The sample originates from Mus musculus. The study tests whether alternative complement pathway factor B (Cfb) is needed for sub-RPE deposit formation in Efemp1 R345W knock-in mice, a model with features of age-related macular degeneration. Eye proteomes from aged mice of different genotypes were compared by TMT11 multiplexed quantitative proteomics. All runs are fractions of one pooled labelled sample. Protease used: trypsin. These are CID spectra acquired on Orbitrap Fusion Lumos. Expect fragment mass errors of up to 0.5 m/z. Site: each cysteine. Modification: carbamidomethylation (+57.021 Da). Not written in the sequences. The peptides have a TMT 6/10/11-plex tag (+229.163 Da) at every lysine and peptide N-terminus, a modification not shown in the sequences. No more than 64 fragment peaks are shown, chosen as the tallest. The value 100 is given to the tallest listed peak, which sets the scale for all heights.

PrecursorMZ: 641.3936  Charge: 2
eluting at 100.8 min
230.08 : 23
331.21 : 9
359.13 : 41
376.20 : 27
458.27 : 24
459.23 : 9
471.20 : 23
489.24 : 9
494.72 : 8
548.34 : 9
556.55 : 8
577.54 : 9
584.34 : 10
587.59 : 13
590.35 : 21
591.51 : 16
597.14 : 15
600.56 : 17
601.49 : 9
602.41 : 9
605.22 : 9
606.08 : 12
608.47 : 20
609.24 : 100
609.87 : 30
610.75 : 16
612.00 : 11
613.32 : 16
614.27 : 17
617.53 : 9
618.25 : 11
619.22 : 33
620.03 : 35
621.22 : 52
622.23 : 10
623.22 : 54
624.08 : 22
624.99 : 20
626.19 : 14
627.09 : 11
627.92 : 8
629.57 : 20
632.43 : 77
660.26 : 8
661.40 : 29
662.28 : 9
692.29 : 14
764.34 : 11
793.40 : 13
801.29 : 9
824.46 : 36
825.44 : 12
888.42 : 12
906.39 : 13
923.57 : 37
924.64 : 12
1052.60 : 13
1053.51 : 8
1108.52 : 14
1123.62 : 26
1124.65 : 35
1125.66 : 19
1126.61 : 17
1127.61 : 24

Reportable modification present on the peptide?
No, nothing to report.

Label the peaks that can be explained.
a1: 331.21
b1: 359.13
y1: 376.20
b2: 458.27
b2 isotope: 459.23
y2: 489.24
y3: 590.35
b3: 621.22
b3 isotope: 622.23
precursor-H2O 2+: 632.43
y4: 661.40
y4 isotope: 662.28
b4: 692.29
b5: 793.40
y5: 824.46
y5 isotope: 825.44
b6-H2O: 888.42
b6: 906.39
y6: 923.57
y6 isotope: 924.64

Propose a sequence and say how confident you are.
EVYATLK (confidence 98%)

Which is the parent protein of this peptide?
Tyrosine 3-monooxygenase (Th, P24529), residues 235 to 241.

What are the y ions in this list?
y1, y2, y3, y4, y5 and y6.